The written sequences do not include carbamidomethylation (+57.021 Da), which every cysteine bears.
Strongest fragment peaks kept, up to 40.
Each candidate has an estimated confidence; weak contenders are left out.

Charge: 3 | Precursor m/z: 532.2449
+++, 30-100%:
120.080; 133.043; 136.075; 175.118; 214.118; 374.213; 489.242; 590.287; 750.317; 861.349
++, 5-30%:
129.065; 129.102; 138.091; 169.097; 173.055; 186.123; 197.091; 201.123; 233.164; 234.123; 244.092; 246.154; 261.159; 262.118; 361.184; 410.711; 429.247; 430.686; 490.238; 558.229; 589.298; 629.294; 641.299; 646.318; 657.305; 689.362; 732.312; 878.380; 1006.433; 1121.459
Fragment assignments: y(6) at 750.32; y(5) at 590.29; b(2) at 214.12; y(4) at 489.24; immonium F at 120.08; y(3) at 374.21; y(1) at 175.12; immonium C(cam) at 133.04; y(7)-NH3 at 861.35; b(3) at 361.18; int. DQ at 244.09; int. FI-CO at 233.16; int. GA at 129.07; y(7)-H2O++ at 430.69; y(10) at 1121.46; b(2)-NH3 at 197.09; y(7) at 878.38; y(9) at 1006.43; int. NF-CO at 234.12; y(2) at 246.15; b(6) at 646.32; int. NF at 262.12; b(5) at 589.30; b(6)-NH3 at 629.29; int. DG at 173.06; int. FI at 261.16; a(2) at 186.12; y(6)-H2O at 732.31
Candidate peptides:
  VNFIDGAQCTDQAR, 99%
Elemental formula: C65H103N21O24S
Protein match: DUF11 domain-containing protein (NVIE_000940, A0A060HFX5)
Location: 128-141
Measured neutral mass: 1593.713 Da
Residues the ladder does not order: V1-N2

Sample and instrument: Sample organism: Nitrososphaera viennensis EN76. Conditions of this sample: strain: EN76; material: membrane protein complex (ammonia monooxygenase band); treatment: DSSO cross-linking; medium: freshwater medium with ammonium chloride and pyruvate, continuous culture; extract: DDM membrane extract, BN-PAGE band 7. The peptides come from proteins digested with trypsin. Instrument used: Q Exactive HF. Fragmentation used: HCD.